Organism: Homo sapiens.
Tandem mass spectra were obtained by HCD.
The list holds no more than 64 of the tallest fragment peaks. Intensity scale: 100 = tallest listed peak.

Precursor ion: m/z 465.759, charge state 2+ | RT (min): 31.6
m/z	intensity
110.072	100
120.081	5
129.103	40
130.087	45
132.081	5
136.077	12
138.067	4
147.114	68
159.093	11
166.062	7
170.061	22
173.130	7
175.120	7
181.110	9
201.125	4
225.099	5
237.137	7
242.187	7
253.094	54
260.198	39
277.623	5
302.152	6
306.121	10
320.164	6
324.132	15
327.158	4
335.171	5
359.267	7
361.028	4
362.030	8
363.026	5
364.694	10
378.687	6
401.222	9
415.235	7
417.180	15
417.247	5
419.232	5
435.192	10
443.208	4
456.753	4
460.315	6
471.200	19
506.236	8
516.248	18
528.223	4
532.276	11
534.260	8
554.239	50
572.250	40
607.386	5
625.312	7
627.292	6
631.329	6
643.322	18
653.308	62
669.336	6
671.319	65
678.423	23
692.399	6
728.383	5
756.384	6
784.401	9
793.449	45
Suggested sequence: HDAFTVIK 0.99
PTMs: none
Elemental formula: C43H67N11O12
Monoisotopic mass: 929.4971 Da
Matched intensity: 76%
Order not fixed by the main ion series: none
Fragment matches: imm. H at 110.072 | imm. F at 120.081 | y1-H2O at 129.103 | y1-NH3 at 130.087 | y1 at 147.114 | int(TV-CO) at 173.130 | int(TV) at 201.125 | a2 at 225.099 | y2-H2O at 242.187 | b2 at 253.094 | y2 at 260.198 | b5-H2O(2+) at 277.623 | int(AFT-H2O) at 302.152 | b3-H2O at 306.121 | int(AFT) at 320.164 | b3 at 324.132 | b6-H2O(2+) at 327.158 | y3 at 359.267 | int(AFTV) at 419.232 | int(DAFT) at 435.192 | a4 at 443.208 | precursor-H2O(2+) at 456.753 | y4 at 460.315 | b4 at 471.200 | b5-H2O at 554.239 | b5 at 572.250 | y5 at 607.386 | a6 at 643.322 | b6-H2O at 653.308 | b6 at 671.319 | y6 at 678.423 | b7 at 784.401 | y7 at 793.449